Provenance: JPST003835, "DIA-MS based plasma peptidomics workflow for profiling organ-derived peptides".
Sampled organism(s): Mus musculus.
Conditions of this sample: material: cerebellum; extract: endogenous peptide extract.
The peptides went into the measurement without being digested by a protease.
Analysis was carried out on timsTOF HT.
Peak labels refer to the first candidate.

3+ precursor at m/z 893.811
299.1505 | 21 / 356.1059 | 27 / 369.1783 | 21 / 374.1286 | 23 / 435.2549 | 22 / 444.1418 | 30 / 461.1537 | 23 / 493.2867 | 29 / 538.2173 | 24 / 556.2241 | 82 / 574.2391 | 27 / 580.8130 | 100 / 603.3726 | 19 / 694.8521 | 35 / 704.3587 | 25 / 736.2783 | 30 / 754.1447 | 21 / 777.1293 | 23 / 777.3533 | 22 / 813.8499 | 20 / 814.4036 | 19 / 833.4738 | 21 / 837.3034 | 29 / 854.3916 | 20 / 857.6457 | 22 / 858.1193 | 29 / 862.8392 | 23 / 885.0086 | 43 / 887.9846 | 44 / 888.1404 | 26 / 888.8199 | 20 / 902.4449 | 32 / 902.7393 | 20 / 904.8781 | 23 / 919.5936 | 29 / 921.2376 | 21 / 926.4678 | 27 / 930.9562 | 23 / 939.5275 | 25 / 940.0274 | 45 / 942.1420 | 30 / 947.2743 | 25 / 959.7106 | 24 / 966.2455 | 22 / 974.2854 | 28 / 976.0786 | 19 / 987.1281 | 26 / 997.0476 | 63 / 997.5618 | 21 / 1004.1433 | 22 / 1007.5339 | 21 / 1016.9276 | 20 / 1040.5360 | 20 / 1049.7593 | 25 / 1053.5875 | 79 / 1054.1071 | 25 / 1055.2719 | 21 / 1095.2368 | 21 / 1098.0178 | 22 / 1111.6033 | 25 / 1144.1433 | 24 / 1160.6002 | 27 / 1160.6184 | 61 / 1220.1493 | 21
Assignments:
m/z 1160.6184: y10
m/z 580.8130: y10²⁺
m/z 939.5275: y16²⁺
m/z 997.0476: y17²⁺
m/z 1053.5875: y18²⁺
m/z 461.1537: b4
m/z 574.2391: b5
m/z 356.1059: b3-H2O
m/z 556.2241: b5-H2O
m/z 694.8521: b12-H2O²⁺
m/z 888.1404: parent-NH3³⁺
m/z 940.0274: y16²⁺ M+1
Proposed peptide: EDESILDTVIKYLPGPLQDMFKK
Assignment confidence: 60%
Not ruled out: another sequence or form, probability 40%
Measured neutral mass: 2678.411 Da